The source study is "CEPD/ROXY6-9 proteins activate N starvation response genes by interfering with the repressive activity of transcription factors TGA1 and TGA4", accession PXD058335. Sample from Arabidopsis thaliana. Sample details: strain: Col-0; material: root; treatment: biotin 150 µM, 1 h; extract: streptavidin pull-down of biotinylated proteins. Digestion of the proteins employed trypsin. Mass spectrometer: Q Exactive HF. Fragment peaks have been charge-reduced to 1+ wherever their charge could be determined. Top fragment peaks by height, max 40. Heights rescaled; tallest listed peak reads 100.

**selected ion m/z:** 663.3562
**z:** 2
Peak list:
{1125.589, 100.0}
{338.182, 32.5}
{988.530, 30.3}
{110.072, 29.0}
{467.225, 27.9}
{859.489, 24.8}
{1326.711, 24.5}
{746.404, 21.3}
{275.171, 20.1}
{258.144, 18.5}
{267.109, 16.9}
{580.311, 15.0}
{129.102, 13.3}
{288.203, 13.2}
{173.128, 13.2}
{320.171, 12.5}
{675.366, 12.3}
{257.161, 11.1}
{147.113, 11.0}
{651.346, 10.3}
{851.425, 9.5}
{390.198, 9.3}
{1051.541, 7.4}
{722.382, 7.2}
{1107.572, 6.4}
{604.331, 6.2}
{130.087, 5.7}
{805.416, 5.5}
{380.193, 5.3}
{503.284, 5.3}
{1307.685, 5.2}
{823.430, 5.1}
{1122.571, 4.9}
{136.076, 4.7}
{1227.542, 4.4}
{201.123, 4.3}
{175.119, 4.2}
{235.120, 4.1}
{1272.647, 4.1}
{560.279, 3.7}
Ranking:
  SIHELAATLDQK (0.99)
Mods: none | Share of listed intensity explained: 86% | Backbone bonds with an ion: 10 of 11
What each peak is:
110.072  imm. H
129.102  y1-H2O
130.087  y1-NH3
147.113  y1
173.128  a2
201.123  b2
257.161  y2-H2O
258.144  y2-NH3
267.109  internal HE
275.171  y2
320.171  b3-H2O
338.182  b3
380.193  internal IHE
390.198  y3
467.225  b4
503.284  y4
580.311  b5
604.331  y5
651.346  b6
675.366  y6
722.382  b7
746.404  y7
805.416  b8-H2O
823.430  b8
859.489  y8
988.530  y9
1051.541  b10
1107.572  y10-H2O
1125.589  y10